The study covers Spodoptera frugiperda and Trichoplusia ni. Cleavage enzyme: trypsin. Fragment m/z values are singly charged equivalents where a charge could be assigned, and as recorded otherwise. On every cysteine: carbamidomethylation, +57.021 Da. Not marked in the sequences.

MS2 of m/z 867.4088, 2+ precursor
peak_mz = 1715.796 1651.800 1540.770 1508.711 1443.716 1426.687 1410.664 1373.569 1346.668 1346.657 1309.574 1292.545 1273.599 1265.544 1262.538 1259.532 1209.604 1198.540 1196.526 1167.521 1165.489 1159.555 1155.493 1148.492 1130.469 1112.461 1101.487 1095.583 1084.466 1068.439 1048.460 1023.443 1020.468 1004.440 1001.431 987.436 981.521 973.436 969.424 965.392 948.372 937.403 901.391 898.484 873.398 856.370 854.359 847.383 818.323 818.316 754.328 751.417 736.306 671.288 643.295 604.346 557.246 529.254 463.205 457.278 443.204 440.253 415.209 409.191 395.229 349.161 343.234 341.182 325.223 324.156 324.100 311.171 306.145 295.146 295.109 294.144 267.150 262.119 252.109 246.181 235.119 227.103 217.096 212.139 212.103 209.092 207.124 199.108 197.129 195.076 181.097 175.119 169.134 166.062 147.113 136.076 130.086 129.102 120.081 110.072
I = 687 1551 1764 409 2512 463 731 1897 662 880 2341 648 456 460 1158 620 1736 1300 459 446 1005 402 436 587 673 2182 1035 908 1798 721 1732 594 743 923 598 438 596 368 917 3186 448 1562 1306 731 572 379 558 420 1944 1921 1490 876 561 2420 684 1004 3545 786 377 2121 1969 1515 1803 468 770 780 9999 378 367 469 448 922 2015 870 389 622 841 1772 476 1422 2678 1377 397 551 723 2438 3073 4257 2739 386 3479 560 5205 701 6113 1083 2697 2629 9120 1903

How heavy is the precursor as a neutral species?
Computed: 1732.803 Da. Method: (m/z − 1.00728) × 2.

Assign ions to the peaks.
y1 147.113 | y2 246.181 | y3 343.234 | y4 457.278 | y5 604.346 | y6 751.417 | y7 898.484 | y9 1159.555 | y10 1273.599 | y11 1410.664 | b2 227.103 | b3 324.156 | b9 1130.469 | y1-H2O 129.102 | y1-NH3 130.086 | y3-H2O 325.223 | y4-NH3 440.253 | y8-CH4SO 981.521 | y10-CH4SO 1209.604 | y11-CH4SO 1346.668 | y12-CH4SO 1443.716 | y13-CH4SO 1540.770 | b2-H2O 209.092 | b3-H2O 306.145 | b4-H2O 443.204 | b5-H2O 557.246 | b6-H2O 671.288 | b7-H2O 818.323 | b8-H2O 965.392 | b9-H2O 1112.461 | b10-H2O 1259.532 | b11-H2O 1373.569 | b12-NH3²⁺ 736.306 | a2 199.108 | int. PV-CO 169.134 | int. PV 197.129 | int. PH-CO 207.124 | int. NP 212.103 | int. PH 235.119 | int. HN 252.109 | int. FN 262.119 | int. FF-CO 267.150 | int. M[Oxidation]F 295.109 | int. FF 295.146 | int. NPV 311.171 | int. PHN 349.161 | int. PHNN 463.205 | immonium H 110.072 | immonium F 120.081

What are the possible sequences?
EPPHNNM[Oxidation]FFFNPVK
Conf.: 99%
Lower-ranked matches: -

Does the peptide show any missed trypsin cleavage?
No, none.

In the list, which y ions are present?
y1, y2, y3, y4, y5, y6, y7, y9, y10 and y11.